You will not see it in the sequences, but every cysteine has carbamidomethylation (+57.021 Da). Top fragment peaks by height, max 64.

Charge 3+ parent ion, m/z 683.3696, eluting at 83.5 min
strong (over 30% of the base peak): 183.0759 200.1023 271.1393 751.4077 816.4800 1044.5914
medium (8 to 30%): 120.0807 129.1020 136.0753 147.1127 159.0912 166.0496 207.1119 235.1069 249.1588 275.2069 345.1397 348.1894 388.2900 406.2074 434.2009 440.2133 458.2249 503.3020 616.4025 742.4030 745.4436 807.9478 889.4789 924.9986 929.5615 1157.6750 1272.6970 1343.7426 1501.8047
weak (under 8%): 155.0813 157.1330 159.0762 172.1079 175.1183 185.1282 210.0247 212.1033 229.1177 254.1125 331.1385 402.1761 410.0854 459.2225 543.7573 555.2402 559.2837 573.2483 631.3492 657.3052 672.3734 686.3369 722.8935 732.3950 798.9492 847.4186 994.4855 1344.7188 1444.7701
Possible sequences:
1. AQAYIGTADLDLAELDIKK	99%
Modifications: none; Chemical formula: C91H150N22O31; Error: +1.6 ppm; Matched intensity: 78%; Bonds covered: 16 of 18; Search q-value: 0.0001; Source protein: peptidylprolyl isomerase (AXG93_2490s1560, A0A176W7I9); Position in protein: 496-514; Measured neutral mass: 2047.087 Da; Order taken from the database: A1-Q2, L15-D16
Peak assignments:
b2 200.1023
b3 271.1393
b2-NH3 183.0759
y14++ 751.4077
y9 1044.5914
y7 816.4800
int(AY) 235.1069
y15++ 807.9478
y14 1501.8047
imm. Y 136.0753
y11 1272.6970
y8 929.5615
y1-H2O 129.1020
int(AY-CO) 207.1119
y6 745.4436
y3 388.2900
y10 1157.6750
y2 275.2069
y17++ 924.9986
y12 1343.7426
y5 616.4025
y14-H2O++ 742.4030
b4 434.2009
y1 147.1127
y16++ 889.4789
int(AYI) 348.1894
int(GTAD) 345.1397
a4 406.2074
y15-H2O++ 798.9492
y13++ 722.8935
int(LA-CO) 157.1330
int(LA) 185.1282
y12++ 672.3734
a2 172.1079
int(GT) 159.0762
b3-NH3 254.1125
int(DL) 229.1177

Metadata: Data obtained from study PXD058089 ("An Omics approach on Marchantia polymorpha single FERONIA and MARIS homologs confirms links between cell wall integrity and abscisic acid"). The analysed material came from Marchantia polymorpha. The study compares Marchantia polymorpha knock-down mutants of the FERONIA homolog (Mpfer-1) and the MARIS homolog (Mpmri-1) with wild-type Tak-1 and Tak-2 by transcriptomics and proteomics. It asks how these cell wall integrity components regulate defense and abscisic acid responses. Protein cleavage by trypsin. Acquisition: HCD on Q Exactive Plus.